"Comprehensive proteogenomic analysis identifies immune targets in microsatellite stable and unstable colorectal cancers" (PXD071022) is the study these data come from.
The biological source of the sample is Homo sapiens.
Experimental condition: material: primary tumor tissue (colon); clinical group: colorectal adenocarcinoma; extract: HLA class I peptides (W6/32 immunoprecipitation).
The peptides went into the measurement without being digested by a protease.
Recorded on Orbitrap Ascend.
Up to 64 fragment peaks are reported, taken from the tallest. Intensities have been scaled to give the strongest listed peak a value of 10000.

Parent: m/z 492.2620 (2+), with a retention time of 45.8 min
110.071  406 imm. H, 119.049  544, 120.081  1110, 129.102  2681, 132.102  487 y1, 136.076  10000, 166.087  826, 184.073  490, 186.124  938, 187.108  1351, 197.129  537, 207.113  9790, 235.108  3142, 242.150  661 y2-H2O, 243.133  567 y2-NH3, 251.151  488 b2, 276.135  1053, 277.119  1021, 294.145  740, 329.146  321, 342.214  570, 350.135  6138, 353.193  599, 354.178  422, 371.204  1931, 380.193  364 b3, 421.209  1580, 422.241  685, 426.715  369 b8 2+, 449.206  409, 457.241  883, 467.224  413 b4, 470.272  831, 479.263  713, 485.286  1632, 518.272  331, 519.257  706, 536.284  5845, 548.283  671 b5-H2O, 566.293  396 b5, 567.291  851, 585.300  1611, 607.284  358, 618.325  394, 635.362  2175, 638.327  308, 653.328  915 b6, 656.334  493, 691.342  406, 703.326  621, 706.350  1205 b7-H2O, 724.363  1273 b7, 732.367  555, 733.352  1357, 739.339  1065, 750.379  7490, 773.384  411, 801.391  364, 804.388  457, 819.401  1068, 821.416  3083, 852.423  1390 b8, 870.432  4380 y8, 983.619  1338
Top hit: IHESVSAQI (prob. 90%)
Mods: none
Theoretical neutral mass: 982.5084 Da
Error: +1.1 ppm
Matched intensity: 15%
Bonds covered: 8 of 8
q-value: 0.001
Protein's organism: Homo sapiens
Observed mass: 982.509 Da
Probable second peptide in the scan: YADVGGKQF [z=2] - 166.087 = y1, 235.108 = b2, 294.145 = y2, 350.135 = b3, 422.241 = y3, 449.206 = b4, 479.263 = y4, 536.284 = y5, 691.342 = b7, 750.379 = y7, 819.401 = b8, 821.416 = y8